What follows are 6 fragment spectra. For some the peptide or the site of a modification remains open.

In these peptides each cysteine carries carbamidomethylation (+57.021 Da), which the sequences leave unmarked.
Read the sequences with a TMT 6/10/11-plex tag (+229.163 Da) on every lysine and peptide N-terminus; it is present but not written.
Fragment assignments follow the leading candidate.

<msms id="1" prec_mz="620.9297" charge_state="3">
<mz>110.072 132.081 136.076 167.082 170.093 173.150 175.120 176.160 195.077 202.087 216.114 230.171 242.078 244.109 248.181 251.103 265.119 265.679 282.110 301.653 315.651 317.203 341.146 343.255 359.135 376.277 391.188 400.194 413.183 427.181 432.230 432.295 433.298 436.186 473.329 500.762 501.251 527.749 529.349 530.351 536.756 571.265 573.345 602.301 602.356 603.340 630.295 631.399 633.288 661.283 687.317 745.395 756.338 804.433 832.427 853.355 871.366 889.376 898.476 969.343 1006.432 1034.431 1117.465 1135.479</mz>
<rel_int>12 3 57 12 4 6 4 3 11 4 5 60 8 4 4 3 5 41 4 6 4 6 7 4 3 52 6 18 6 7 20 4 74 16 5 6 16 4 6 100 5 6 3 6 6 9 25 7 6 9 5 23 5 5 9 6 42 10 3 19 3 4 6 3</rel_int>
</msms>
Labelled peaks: y1+ +K 376.277 | y2+ +G 433.298 | y3+ +P 530.351 | y3++ 265.679 | y4+ +T 631.399 | b1+ +S 317.203 | b2+ +D 432.230 | b3-H3PO4+ 501.251 | b4-H3PO4+ 630.295 | b5-H3PO4+ 687.317 | b7-H3PO4+ 969.343 | int. YT 265.119 | immonium Y 136.076 | whole tag 230.171
Best match: SDS(+79.97)EGS(+79.97)DYTPGK
Estimated probability: 75%
Alternatives: SDS(+79.97)EGSDY(+79.97)TPGK (15%); SDS(+79.97)EGSDYT(+79.97)PGK (5%)

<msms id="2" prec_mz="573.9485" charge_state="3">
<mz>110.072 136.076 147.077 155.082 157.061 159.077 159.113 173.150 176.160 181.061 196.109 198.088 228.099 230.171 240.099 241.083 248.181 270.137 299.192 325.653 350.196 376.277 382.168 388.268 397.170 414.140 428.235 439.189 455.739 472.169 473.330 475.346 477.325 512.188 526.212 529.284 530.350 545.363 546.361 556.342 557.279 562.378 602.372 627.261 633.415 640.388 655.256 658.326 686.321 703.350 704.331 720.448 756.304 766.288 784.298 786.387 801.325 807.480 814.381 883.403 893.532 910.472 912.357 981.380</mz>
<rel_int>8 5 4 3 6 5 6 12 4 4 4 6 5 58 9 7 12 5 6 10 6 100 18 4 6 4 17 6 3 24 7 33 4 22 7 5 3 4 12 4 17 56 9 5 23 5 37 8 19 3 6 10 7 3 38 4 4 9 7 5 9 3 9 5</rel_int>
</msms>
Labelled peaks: y1+ +K 376.277 | y2+ +V 475.346 | y3+ +S 562.378 | y4+ +A 633.415 | y5+ +S 720.448 | y6+ +S 807.480 | b1+ +S(+79.97) 397.170 | b2+ +E 526.212 | b3+ +E 655.256 | b4+ +E 784.298 | b5+ +Q 912.357 | b2-H3PO4+ 428.235 | b3-H3PO4+ 557.279 | b4-H3PO4+ 686.321 | b4-H2O+ 766.288 | b5-H3PO4+ 814.381 | b6-H2O+ 981.380 | a3+ 627.261 | a4+ 756.304 | int. SA 159.077 | whole tag 230.171
Best match: S(+79.97)EEEQSSASVK picked at isotope +1
Estimated probability: 99%
Alternatives: none

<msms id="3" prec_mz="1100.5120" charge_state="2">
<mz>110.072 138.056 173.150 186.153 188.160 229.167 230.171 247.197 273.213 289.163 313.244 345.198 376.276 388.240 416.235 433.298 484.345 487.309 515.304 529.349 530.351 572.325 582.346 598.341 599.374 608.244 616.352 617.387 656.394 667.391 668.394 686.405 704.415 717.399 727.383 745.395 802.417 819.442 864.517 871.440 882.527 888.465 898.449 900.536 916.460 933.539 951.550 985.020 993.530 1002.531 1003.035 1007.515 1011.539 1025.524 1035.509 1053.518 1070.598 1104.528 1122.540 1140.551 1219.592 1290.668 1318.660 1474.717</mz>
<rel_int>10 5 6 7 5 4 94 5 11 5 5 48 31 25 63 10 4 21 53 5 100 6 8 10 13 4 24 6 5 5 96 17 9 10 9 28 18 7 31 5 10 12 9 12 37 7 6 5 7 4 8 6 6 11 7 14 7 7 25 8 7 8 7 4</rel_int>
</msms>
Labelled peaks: y1+ +K 376.276 | y2+ +G 433.298 | y3+ +P 530.351 | b1+ +D 345.198 | b2+ +A 416.235 | b3+ +V 515.304 | b4+ +T 616.352 | b5+ +E 745.395 | b6+ +G 802.417 | b7+ +N 916.460 | b8+ +H 1053.518 | y4-H3PO4+ 599.374 | y5-H3PO4+ 686.405 | y7-H3PO4+ 882.527 | b4-H2O+ 598.341 | b5-H2O+ 727.383 | b7-H2O+ 898.449 | b8-H2O+ 1035.509 | b9-H3PO4+ 1122.540 | b10-H3PO4+ 1219.592 | b11-H3PO4+ 1318.660 | a2+ 388.240 | a3+ 487.309 | a5+ 717.399 | a7+ 888.465 | a8+ 1025.524 | immonium H 110.072 | whole tag 230.171
Best match: DAVTEGNHS(+79.97)PVSS(+79.97)PGK
Estimated probability: 60%
Alternatives: DAVTEGNHS(+79.97)PVS(+79.97)SPGK (35%)

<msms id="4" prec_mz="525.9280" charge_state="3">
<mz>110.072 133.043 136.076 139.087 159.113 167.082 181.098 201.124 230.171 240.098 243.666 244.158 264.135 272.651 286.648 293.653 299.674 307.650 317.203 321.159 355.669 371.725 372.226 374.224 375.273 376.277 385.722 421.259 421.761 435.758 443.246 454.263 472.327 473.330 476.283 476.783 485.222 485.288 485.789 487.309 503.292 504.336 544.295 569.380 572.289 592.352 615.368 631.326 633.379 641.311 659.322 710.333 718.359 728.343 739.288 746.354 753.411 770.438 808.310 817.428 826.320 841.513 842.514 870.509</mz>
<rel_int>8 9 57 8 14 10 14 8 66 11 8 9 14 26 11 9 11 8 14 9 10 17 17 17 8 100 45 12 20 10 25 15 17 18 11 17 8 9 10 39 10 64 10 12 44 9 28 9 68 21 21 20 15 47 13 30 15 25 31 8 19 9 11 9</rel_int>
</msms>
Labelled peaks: y1+ +K 376.277 | y2+ +Q 504.336 | y3+ +E 633.379 | b1+ +S 317.203 | b2+ +G 374.224 | y2-NH3+ 487.309 | y2-NH3++ 244.158 | y3-H2O+ 615.368 | b3-H3PO4+ 443.246 | b4-H3PO4+ 572.289 | b5-H3PO4+ 659.322 | b5-H2O+ 739.288 | b6-H3PO4+ 746.354 | b6-H2O+ 826.320 | whole tag 230.171
Best match: SGS(+79.97)ESSVEQK
Estimated probability: 98%
Alternatives: none

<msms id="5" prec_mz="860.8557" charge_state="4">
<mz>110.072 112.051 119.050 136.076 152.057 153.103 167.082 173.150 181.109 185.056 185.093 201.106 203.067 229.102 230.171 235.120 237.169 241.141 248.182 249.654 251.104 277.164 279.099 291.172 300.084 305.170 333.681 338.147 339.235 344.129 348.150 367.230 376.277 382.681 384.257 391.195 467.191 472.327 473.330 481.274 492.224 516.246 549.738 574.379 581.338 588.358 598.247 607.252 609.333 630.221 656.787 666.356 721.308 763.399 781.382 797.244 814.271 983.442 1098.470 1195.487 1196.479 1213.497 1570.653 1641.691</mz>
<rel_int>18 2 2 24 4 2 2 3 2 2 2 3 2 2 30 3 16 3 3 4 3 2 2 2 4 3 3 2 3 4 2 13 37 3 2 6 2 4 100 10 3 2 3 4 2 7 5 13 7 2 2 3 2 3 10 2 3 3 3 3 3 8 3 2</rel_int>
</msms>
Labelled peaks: y1+ +K 376.277 | y2+ +P 473.330 | y2++ 237.169 | y3+ +D 588.358 | b1+ +H 367.230 | b2+ +N 481.274 | b2++ 241.141 | b3+ +Q 609.333 | b3++ 305.170 | b4+ +G 666.356 | b4++ 333.681 | b5+ +D 781.382 | b5++ 391.195 | b7+ +SD 983.442 | b7++ 492.224 | b8+ +D 1098.470 | b8++ 549.738 | b9+ +D 1213.497 | b9++ 607.252 | b10++ +V 656.787 | b11++ +E 721.308 | b12+ +E 1570.653 | b13+ +A 1641.691 | b5-NH3++ 382.681 | b9-H2O+ 1195.487 | b9-NH3+ 1196.479 | b9-H2O++ 598.247 | a1+ 339.235 | a3+ 581.338 | int. DS-H2O 185.056 | int. PM-CO 201.106 | int. DS 203.067 | int. PM 229.102 | int. HP 235.120 | int. DY-CO 251.104 | int. DY 279.099 | int. EAH 338.147 | int. PMD 344.129 | int. EEAH 467.191 | int. PMDGND 630.221 | immonium H 110.072 | immonium Y 136.076 | whole tag 230.171
Best match: HNQGDSDDDVEEAHPMDGNDS(+79.97)DYDPK
Estimated probability: 70%
Alternatives: HNQGDSDDDVEEAHPMDGNDSDY(+79.97)DPK (25%)

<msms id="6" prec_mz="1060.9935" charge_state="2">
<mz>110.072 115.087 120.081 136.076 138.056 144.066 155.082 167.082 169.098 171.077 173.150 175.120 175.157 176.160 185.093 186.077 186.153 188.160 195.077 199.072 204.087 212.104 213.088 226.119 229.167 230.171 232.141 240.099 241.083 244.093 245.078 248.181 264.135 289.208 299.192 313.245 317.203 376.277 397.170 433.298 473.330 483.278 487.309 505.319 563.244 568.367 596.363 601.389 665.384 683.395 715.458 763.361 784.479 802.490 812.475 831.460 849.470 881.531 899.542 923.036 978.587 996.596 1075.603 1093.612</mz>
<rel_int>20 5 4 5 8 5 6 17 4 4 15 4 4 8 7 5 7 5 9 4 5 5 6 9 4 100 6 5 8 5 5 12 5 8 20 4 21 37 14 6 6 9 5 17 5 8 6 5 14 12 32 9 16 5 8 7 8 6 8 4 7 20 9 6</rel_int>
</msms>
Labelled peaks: y1+ +K 376.277 | y2+ +E 505.319 | y4+ +PI 715.458 | y5+ +S 802.490 | y6+ +P 899.542 | y7+ +P 996.596 | b1+ +S(+79.97) 397.170 | y2-H2O+ 487.309 | y5-H2O+ 784.479 | y6-H2O+ 881.531 | y7-H2O+ 978.587 | b3-H3PO4+ 483.278 | b3-H2O+ 563.244 | b4-H3PO4+ 596.363 | b5-H3PO4+ 763.361 | whole tag 230.171
Best match: S(+79.97)PSLS(+79.97)PS(+79.97)PPSPIEK
Estimated probability: 80%
Alternatives: SPS(+79.97)LS(+79.97)PS(+79.97)PPSPIEK (5%); S(+79.97)PSLSPS(+79.97)PPS(+79.97)PIEK (5%)

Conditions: The material is from Mus musculus. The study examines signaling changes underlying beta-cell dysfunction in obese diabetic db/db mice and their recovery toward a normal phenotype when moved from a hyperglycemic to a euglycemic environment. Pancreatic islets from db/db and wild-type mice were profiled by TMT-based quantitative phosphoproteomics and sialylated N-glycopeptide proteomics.